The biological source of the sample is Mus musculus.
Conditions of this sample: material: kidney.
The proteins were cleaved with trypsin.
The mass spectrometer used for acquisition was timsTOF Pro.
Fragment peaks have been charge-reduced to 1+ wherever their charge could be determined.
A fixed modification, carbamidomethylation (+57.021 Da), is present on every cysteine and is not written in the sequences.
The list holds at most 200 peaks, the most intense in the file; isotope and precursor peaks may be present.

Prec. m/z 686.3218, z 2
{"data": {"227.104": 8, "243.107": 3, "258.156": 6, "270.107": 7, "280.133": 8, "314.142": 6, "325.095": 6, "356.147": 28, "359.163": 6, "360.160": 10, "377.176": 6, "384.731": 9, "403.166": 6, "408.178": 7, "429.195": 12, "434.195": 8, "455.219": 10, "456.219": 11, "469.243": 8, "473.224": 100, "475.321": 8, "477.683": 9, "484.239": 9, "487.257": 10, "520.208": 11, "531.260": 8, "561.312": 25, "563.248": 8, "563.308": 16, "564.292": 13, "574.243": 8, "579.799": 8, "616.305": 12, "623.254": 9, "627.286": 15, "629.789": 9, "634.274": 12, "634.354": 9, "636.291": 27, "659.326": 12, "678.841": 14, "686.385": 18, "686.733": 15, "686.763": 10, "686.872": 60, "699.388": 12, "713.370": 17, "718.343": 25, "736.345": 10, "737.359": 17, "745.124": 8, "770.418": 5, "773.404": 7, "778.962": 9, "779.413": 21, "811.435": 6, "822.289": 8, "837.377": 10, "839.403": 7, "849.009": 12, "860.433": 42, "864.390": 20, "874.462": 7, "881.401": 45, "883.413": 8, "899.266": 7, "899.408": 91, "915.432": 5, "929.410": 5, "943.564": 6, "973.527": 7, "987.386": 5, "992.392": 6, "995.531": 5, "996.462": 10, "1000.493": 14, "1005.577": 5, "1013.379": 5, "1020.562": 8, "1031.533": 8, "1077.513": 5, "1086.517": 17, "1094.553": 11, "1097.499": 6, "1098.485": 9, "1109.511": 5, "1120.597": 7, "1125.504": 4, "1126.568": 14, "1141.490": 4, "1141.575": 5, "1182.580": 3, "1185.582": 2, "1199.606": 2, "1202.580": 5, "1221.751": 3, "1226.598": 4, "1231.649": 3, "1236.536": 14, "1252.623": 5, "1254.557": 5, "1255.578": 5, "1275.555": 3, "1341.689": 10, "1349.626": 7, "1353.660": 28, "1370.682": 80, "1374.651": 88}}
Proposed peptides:
1) GETK(hib)SFYPEEV	0.90
Mods: hydroxyisobutyrylation on K4 | Monoisotopic mass: 1370.6242 Da | Cleavages seen: 6 of 10 | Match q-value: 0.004 | Protein: Heat shock cognate 71 kDa protein (Hspa8, P63017) | Observed mass: 1370.629 Da | Specificity: one end was not made by the enzyme | Order not shown by the fragments: G1-E2, T3-F6
Peak assignments: b3-18 270.107, b6-17^2 360.160, y4-18 455.219, y4 473.224, b4-18 484.239, b9^2 563.248, y5 636.291, b6-18 718.343, b6 736.345, b7-18 881.401, b7 899.408, b8 996.462, b9 1125.504, y9 1185.582, b10-18 1236.536, b10 1254.557